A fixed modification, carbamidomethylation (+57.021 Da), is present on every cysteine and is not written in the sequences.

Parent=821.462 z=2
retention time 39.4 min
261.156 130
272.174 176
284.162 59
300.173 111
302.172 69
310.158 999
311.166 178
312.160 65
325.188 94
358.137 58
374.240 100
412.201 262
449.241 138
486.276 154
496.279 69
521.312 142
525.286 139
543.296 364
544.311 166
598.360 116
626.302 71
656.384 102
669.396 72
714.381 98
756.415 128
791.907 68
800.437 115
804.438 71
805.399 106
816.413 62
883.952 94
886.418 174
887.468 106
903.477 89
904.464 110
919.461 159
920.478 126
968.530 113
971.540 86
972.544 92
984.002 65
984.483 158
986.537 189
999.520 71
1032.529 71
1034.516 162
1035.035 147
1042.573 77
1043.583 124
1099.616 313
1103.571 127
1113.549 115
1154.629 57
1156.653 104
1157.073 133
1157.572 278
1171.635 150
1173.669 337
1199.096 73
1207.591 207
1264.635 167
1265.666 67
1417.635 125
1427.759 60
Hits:
1) KLNEIAMSVIGK[+226.0776]I (highly likely, 90%)
PTMs: biotinylation on K12 | Share of listed intensity explained: 21% | Organism: Myxococcus xanthus | Residues whose order the peaks leave open: K1-I5, K12-I13
Annotation: 486.276 (y2); 543.296 (y3); 656.384 (y4); 598.360 (b5); 669.396 (b6); 800.437 (b7); 887.468 (b8); 986.537 (b9); 1099.616 (b10); 1156.653 (b11); 525.286 (y3-H2O); 968.530 (b9-H2O)

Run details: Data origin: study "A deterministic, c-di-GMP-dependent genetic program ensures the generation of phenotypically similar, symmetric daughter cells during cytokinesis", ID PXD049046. organism=Myxococcus xanthus. Recorded for this sample: material: cells; treatment: biotin 100 µM and cephalexin 35 µg/ml; time: 4 h; medium: 1% CTT liquid medium; extract: streptavidin enrichment of biotinylated proteins, on-bead tryptic digest. Protein cleavage by trypsin. The peptide ions were fragmented by HCD; the mass spectrometer was Orbitrap Exploris 480.